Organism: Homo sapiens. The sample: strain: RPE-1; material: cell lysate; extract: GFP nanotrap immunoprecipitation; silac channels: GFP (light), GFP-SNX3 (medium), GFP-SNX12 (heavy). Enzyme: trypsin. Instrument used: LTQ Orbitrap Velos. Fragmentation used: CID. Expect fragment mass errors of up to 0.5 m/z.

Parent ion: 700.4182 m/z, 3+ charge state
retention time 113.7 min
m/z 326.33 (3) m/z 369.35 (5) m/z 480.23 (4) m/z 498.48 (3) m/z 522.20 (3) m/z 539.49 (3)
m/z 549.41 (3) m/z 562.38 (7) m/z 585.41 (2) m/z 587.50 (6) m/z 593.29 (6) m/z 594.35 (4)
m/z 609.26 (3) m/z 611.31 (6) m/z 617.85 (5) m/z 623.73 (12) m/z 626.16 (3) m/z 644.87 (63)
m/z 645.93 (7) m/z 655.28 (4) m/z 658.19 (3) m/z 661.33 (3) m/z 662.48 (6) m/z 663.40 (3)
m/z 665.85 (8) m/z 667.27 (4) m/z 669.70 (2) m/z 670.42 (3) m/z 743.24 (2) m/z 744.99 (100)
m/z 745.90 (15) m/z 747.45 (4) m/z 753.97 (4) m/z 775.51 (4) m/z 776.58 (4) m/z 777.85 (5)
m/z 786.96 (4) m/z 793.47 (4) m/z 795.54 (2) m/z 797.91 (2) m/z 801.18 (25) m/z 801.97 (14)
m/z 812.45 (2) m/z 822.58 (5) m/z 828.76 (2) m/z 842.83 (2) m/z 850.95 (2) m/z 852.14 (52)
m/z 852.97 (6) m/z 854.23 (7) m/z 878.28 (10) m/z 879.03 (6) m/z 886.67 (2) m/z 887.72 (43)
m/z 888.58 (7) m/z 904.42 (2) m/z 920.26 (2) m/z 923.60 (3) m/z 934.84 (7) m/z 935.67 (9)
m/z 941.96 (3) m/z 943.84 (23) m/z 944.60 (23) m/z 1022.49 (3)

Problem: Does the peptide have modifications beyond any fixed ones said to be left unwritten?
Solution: The answer is yes: a heavy SILAC label on R14 and a heavy SILAC label on R19.

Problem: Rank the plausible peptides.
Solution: VLLATLSIPITPER(+10.01)TDIAR(+10.01) (confident, 99%)

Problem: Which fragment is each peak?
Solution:
* 585.41 = y5
* 644.87 = y11^2+
* 744.99 = y13^2+
* 801.18 = y14^2+
* 852.14 = y15^2+
* 887.72 = y16^2+
* 943.84 = y17^2+
* 326.33 = b3
* 611.31 = b6
* 665.85 = b13-18^2+